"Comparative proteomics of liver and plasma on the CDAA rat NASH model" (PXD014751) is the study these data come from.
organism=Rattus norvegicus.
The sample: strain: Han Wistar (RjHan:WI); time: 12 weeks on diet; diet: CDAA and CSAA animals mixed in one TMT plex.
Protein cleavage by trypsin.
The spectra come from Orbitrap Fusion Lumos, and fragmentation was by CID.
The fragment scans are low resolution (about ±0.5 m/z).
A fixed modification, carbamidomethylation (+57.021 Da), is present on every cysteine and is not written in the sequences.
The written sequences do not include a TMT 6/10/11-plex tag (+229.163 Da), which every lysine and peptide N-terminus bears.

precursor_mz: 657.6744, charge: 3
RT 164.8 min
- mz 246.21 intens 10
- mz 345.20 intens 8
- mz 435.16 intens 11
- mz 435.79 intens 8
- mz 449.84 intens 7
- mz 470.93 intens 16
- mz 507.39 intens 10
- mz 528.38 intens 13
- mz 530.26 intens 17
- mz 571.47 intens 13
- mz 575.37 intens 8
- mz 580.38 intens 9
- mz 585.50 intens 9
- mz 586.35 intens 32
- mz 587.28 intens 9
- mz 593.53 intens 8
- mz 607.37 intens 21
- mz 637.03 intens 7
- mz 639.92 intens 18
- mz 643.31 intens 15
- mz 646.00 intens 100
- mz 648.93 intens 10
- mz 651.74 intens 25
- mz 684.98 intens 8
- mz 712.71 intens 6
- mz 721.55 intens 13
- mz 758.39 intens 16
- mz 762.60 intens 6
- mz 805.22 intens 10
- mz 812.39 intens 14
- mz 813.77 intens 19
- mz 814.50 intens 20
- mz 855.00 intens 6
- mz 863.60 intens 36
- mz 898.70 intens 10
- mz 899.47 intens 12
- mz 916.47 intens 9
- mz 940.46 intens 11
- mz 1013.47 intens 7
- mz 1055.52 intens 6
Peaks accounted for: {"y2": 246.21, "y3": 345.20, "b6(2+)": 435.16, "y9-18(2+)": 449.84, "b7(2+)": 470.93, "y10-18(2+)": 507.39, "b8(2+)": 528.38, "y5": 530.26, "y12-18(2+)": 571.47, "y12(2+)": 580.38, "b3": 586.35, "b3 iso1": 587.28, "b10(2+)": 607.37, "y6": 643.31, "prec-18(3+)": 651.74, "b12(2+)": 721.55, "y7": 758.39, "b5": 812.39, "b14(2+)": 813.77, "b15(2+)": 863.60, "y9": 916.47, "b7": 940.46, "y10-18": 1013.47, "b8": 1055.52}
Match: GIWPEGADGTDINAVAR (confidence 0.99)
Modifications: only the fixed ones | Chemical formula: C83[13C]4H136N23[15N]O28 | Theoretical neutral mass: 1970.0060 Da | Share of listed intensity explained: 59% | Protein match: Echinoderm microtubule-associated protein-like 2 (Eml2, Q6P6T4) | Position in protein: 565-581 | Protein's organism: Rattus norvegicus | Peptide ends: one end was not made by the enzyme